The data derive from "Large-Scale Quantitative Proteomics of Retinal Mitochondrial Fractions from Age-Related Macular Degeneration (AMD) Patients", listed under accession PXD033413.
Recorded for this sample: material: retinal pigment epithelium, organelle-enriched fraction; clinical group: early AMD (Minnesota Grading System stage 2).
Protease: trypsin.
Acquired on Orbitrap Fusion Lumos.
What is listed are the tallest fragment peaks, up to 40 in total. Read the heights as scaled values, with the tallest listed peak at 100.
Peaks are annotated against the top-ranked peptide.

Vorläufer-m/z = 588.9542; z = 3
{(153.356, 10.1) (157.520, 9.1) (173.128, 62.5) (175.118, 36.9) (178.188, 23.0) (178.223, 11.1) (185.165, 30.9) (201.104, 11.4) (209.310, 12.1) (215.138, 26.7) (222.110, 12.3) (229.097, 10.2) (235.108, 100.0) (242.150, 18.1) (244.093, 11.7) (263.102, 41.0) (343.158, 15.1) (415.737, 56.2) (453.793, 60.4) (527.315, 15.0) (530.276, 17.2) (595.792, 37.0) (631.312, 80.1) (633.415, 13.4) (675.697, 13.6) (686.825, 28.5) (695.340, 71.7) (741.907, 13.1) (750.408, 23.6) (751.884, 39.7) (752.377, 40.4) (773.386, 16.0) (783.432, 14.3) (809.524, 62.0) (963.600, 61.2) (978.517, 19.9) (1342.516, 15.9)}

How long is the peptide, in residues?
It contains 15 residues.

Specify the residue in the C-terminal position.
Arginine, written R.

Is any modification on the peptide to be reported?
No, none.

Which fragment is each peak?
175.12	y1
235.11	a2
242.15	internal LQ
263.10	b2
415.74	y7^2+
530.28	y9^2+
595.79	y10^2+
631.31	y11^2+
686.83	y12-NH3^2+
695.34	y12^2+
751.88	y13^2+

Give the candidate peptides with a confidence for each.
1) DFLQAMNDIRPSAMR - almost certain

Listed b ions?
b2.

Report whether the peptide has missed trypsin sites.
Zero.